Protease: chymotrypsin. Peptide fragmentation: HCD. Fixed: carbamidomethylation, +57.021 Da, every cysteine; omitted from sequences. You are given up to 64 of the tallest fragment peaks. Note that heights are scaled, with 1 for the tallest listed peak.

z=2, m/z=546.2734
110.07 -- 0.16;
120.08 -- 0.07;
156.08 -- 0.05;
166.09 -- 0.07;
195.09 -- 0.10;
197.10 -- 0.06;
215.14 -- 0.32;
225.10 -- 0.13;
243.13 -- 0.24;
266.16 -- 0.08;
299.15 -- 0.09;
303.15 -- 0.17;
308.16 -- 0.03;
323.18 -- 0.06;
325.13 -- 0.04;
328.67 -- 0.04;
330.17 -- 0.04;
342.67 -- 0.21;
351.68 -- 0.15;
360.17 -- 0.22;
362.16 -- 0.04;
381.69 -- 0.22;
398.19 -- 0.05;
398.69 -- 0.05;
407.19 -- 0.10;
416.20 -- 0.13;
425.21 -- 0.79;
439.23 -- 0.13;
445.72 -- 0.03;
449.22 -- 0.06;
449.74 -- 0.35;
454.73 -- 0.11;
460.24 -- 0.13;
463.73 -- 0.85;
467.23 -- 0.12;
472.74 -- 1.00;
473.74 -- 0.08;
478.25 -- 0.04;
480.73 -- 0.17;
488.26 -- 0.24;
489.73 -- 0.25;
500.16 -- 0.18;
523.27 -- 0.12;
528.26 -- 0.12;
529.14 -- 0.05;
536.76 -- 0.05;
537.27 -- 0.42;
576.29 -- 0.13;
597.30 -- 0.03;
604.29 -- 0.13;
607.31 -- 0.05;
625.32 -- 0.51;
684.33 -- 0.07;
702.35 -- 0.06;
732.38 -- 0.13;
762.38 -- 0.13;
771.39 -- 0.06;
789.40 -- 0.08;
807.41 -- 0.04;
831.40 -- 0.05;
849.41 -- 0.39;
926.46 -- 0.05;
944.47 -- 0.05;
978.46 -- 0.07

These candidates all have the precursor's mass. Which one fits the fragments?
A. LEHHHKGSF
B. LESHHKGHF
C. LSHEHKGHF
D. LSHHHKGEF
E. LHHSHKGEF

B - LESHHKGHF.

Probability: 99%
Annotated peaks: 110.07 immonium H | 120.08 immonium F | 166.09 y1 | 195.09 internal-GH | 197.10 internal-SH-CO | 215.14 a2 | 225.10 internal-SH | 243.13 b2 | 266.16 internal-HK | 303.15 y2 | 323.18 internal-HKG | 330.17 b3 | 360.17 y3 | 362.16 internal-SHH | 381.69 y6^2 | 416.20 y7-H2O^2 | 425.21 y7^2 | 439.23 a4 | 449.22 b4-H2O | 454.73 b8-H2O^2 | 460.24 internal-HHKG | 463.73 b8^2 | 467.23 b4 | 480.73 y8-H2O^2 | 488.26 y4 | 489.73 y8^2 | 537.27 precursor-H2O^2 | 576.29 a5 | 604.29 b5 | 625.32 y5 | 732.38 b6 | 762.38 y6 | 771.39 b7-H2O | 789.40 b7 | 831.40 y7-H2O | 849.41 y7 | 926.46 b8 | 978.46 y8